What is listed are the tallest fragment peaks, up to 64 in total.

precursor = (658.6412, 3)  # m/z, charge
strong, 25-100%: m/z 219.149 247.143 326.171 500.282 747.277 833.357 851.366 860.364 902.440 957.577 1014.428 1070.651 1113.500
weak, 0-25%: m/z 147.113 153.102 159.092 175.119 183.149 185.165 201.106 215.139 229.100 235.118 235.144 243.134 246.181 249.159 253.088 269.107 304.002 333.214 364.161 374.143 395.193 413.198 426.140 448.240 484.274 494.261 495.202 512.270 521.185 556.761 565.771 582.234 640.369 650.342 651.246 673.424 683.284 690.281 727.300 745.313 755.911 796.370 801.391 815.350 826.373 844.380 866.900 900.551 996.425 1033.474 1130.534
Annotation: y1 +R at 175.119 | y4 +PID at 500.282 | y6 +WD at 801.391 | y7 +T at 902.440 | y8 +M at 1033.474 | y9 +P at 1130.534 | y9²⁺ at 565.771 | b6 at 745.313 | b7 +V at 844.380 | y9-NH3 at 1113.500 | y9-H2O²⁺ at 556.761 | b6-H2O at 727.300 | b6-H2O²⁺ at 364.161 | b7-H2O at 826.373 | DPI internal at 326.171 | imm(W) at 159.092
Putative peptide: HYDLESVPMTWDPIDR, 0.90
Modified residues: none
Molecular formula: C88H128N22O28S
Theoretical neutral mass: 1972.8989 Da
Share of listed intensity explained: 27%
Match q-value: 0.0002
Taxon: Bos taurus
Order not shown by the fragments: H1-S6, W11-D12, P13-D15
Likely co-fragmented peptide: HPWDDISYVLPEHMSM(ox) (3+, m/z 658.29): b2 at 235.118 | y2 at 253.088 | y4 at 521.185 | y6 at 747.277 | b7 at 851.366 | y7 at 860.364 | b8 at 1014.428

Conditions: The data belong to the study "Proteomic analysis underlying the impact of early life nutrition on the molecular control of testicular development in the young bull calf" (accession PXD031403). Organism(s): Bos taurus. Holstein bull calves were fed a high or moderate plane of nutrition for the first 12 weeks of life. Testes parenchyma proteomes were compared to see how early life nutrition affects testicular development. Sample details: material: testes parenchyma. Enzymatic digestion was performed using trypsin. The fragmentation method was HCD, and the measurements were made on Q Exactive.